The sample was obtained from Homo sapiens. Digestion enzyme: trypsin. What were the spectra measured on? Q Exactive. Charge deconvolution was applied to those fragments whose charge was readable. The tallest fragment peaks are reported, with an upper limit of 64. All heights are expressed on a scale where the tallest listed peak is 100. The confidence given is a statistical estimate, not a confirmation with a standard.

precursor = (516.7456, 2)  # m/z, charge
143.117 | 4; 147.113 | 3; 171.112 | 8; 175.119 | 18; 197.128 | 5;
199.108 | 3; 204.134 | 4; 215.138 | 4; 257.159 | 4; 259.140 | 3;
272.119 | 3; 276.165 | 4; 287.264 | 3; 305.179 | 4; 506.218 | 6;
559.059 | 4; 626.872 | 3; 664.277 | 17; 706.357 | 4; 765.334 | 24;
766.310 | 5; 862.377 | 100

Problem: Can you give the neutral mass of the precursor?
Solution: From (m/z − 1.00728) × 2 we get 1031.477 Da.

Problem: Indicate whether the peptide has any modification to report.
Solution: No, nothing to report.

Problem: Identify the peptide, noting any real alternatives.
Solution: VAPTDDETGK, very high, 99%

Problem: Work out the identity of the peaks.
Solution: a2 at 143.117; y1 at 147.113; b2 at 171.112; int. PT at 199.108; y2 at 204.134; y3 at 305.179; y6 at 664.277; y8 at 862.377

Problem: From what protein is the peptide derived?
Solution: Spectrin alpha chain, non-erythrocytic 1 (SPTAN1, Q13813), residues 960 to 969.

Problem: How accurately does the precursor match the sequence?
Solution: Error -0.5 ppm vs. calculated m/z 516.7458.